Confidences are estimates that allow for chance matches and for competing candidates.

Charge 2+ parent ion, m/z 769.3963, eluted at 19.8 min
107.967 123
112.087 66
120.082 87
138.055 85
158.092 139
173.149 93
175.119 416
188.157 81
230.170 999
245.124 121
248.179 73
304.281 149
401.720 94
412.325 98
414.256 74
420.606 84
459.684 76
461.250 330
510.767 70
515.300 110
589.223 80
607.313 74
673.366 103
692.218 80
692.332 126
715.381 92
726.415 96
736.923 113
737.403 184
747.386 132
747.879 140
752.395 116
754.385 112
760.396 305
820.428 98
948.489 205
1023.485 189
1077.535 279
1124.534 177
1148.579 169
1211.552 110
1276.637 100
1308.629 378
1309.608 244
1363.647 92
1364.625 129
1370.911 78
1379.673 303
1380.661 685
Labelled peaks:
ion	m/z
y1 +R	175.12
y4 +AQS	461.25
y9	1023.49
y10 +T	1124.53
y11 +S	1211.55
b2 +(+229.16)-PS	414.26
b3 +T	515.30
b5 +GT	673.37
b6 +F	820.43
b7 +Q	948.49
b8 +E	1077.54
b9 +A	1148.58
b10 +Q	1276.64
b11 +S	1363.65
y1-NH3	158.09
y2-NH3	245.12
precursor-H2O++	760.40
imm R-NH3	112.09
imm F	120.08
intact tag	230.17
Shortlist:
  (+229.16)-PSTGTFQEAQSR (0.99)
Modifications: a TMT 6/10/11-plex tag on the N-terminus
Formula: C62[13C]4H105N18[15N]O23
Calculated mass: 1536.7735 Da
Explained intensity: 50%
Observed mass: 1536.778 Da
Residues whose order the peaks leave open: G4-T5

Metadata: Source species: Rattus norvegicus. Proteolysis: trypsin. Data were collected with HCD fragmentation on Q Exactive HF.